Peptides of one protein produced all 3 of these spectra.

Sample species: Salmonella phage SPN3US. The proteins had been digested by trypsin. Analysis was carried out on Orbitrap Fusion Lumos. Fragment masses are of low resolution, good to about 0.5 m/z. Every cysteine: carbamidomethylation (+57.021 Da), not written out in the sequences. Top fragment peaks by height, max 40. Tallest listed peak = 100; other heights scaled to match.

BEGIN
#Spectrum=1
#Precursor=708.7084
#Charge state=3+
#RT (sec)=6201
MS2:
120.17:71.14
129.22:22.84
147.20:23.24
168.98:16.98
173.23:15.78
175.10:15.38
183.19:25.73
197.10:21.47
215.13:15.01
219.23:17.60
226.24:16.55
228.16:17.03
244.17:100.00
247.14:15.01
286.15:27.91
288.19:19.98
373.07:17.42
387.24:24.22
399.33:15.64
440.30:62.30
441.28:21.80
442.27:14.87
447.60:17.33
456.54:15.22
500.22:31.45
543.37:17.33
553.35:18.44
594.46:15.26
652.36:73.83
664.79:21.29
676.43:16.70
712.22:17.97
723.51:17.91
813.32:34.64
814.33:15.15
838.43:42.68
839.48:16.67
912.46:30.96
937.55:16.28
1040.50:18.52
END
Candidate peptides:
1. CPELPDTVQFVDAVIPVPK (prob. 0.99)
Ion assignments:
y1 +K 147.20
y2 +P 244.17
y4 +PV 440.30
y5 +I 553.35
y6 +V 652.36
y7 +A 723.51
y8 +D 838.43
y9 +V 937.55
b3 +CPE 387.24
b4 +L 500.22
b6 +PD 712.22
b7 +T 813.32
b8 +V 912.46
b9 +Q 1040.50
b10^2 +F 594.46
y2-H2O 226.24
Imm-F 120.17
y4 isotope 441.28
b7 isotope 814.33
y8 isotope 839.48

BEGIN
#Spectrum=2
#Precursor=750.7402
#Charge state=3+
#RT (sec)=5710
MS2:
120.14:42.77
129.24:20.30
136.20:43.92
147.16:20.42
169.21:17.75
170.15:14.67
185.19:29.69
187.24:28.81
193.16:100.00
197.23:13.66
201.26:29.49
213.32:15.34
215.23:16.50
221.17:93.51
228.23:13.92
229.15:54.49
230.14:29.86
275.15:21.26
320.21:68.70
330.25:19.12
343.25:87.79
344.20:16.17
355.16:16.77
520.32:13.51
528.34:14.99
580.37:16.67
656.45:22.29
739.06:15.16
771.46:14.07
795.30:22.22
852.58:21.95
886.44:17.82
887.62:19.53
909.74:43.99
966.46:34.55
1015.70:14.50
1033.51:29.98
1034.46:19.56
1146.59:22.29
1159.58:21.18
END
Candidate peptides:
1. GYVLNDITDLLFDDKGKPVK (prob. 0.99)
Ion assignments:
y1 +K 147.16
y3 +PV 343.25
y5 +GK 528.34
y6 +K 656.45
y7 +D 771.46
y8 +D 886.44
y9 +F 1033.51
y10 +L 1146.59
y14^2 795.30
y15^2 +D 852.58
y16^2 +N 909.74
y17^2 +L 966.46
y18^2 +V 1015.70
b2 +GY 221.17
b3 +V 320.21
y2-H2O 228.23
y2-NH3 229.15
a2 193.16
Imm-F 120.14
Imm-Y 136.20
y9 isotope 1034.46

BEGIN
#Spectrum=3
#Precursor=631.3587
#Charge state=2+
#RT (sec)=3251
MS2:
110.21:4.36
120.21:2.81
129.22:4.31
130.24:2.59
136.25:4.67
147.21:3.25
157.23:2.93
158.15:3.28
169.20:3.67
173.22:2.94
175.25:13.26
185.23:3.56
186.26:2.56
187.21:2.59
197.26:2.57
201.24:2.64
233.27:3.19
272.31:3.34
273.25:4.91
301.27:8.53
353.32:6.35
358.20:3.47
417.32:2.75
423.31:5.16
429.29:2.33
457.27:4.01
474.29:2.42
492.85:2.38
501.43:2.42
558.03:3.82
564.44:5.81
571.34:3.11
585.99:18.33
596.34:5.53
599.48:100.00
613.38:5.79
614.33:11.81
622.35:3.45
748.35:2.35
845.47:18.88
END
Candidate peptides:
1. M(+15.99)LRPPLLSYR (prob. 0.99)
Ion assignments:
y1 +R 175.25
y6 748.35
y7 +P 845.47
y7^2 423.31
y8^2 +R 501.43
y9^2 +L 558.03
b3 +M(+15.99)LR 417.32
y1-NH3 158.15
a2 233.27
Imm-Y 136.25

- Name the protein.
  ribonuclease H (SPN3US_0207, G5DEV0).

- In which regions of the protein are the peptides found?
  CPELPDTVQFVDAVIPVPK (65-83), MLRPPLLSYR (364-373), GYVLNDITDLLFDDKGKPVK (394-413).

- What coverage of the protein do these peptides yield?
  That is 49 of 504 residues, so 10%.